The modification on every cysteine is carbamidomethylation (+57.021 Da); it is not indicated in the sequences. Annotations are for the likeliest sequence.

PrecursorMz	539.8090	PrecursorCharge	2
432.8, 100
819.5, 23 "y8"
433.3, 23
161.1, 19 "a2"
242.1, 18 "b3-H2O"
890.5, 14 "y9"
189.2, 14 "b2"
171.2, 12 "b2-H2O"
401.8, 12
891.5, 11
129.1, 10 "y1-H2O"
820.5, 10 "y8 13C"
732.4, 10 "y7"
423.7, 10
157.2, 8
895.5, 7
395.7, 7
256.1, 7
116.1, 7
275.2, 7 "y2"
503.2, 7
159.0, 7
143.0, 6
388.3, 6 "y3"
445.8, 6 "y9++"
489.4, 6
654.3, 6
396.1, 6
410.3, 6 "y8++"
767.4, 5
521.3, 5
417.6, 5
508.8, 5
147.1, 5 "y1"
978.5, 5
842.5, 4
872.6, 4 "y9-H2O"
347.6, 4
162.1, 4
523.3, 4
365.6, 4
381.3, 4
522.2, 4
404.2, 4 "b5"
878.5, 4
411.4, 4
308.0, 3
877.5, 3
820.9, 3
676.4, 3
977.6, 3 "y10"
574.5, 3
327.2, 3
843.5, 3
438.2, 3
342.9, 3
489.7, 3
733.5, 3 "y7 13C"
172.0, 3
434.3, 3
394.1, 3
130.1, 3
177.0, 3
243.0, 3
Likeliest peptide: TSASGTSVLKK, confident
Modifications: none
Theoretical neutral mass: 1077.6030 Da
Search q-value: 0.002
Observed mass: 1077.603 Da

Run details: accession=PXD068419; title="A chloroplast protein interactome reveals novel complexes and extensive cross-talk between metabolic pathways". Derived from Chlamydomonas reinhardtii. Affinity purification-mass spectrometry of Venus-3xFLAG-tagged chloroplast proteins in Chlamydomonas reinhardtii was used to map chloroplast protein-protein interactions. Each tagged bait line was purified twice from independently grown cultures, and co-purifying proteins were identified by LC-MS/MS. Experimental condition: material: cells; genotype: expressing Venus-3xFLAG-tagged chloroplast protein; treatment: anti-FLAG affinity purification; medium: TP medium, air bubbling, 150 umol photons m-2 s-1 light; extract: FLAG pull-down eluate, in-gel tryptic digest. Enzyme used for proteolysis: trypsin. Spectra from Orbitrap Fusion Lumos. The fragment scans are low resolution (about ±0.5 m/z).